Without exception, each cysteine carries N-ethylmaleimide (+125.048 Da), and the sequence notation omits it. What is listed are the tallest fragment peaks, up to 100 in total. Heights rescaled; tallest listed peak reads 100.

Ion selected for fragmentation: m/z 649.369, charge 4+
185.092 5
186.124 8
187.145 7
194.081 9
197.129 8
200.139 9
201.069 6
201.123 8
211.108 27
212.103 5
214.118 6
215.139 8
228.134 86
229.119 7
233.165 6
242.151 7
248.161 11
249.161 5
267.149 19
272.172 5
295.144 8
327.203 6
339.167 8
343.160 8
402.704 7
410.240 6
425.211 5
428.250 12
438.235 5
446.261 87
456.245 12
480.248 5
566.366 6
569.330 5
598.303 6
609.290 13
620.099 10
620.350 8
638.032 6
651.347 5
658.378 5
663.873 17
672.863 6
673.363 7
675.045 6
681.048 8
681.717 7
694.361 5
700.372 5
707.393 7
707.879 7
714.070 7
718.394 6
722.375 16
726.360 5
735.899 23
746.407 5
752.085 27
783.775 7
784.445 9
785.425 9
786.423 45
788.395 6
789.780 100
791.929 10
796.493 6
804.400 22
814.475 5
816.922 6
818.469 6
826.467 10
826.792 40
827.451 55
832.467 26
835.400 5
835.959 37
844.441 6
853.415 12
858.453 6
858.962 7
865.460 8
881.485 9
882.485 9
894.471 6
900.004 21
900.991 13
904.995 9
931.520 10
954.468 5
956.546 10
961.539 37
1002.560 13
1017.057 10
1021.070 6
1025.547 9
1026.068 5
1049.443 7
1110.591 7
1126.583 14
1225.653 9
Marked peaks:
185.092,internal SP
186.124,internal NV-CO
187.145,internal TL-CO
197.129,internal TL-H2O
200.139,a2
201.123,internal VT
211.108,b2-NH3
212.103,internal PN
214.118,internal NV
215.139,internal TL
228.134,b2
229.119,internal VE
242.151,internal QL
248.161,y2
327.203,internal LNV
343.160,internal NVE
428.250,y4-H2O
438.235,b4-NH3
446.261,y4
456.245,internal LNVE
638.032,y18+++
663.873,y12++
681.048,y19+++
707.393,y13++
714.070,y20+++
735.899,y14++
752.085,y21+++
786.423,y15++
789.780,y22+++
827.451,y16-NH3++
832.467,b16++
835.959,y16++
900.004,y17++
931.520,y8
956.546,y18++
1002.560,y9
1021.070,y19++
Suggested sequence: VQLNVELKVTGSPNLATLRDPTTK
Match confidence: 0.99
Mods: none
Formula: C113H196N32O37
Cleavages seen: 15 of 23
From protein: Staphylococcal nuclease domain-containing protein 1 (Tudor-SN, Q9W0S7)
Protein's organism: Drosophila melanogaster
Neutral mass: 2593.447 Da
Order not shown by the fragments: V1-Q2, P13-L15, T17-D20, P21-T22, T23-K24

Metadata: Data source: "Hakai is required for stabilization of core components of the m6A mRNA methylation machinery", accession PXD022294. organism=Drosophila melanogaster. Recorded for this sample: strain: S2R+; material: cells; genotype: control knockdown (lacZ dsRNA). Cleaved with trypsin. The instrument in this experiment was Q Exactive Plus; ions were fragmented by HCD.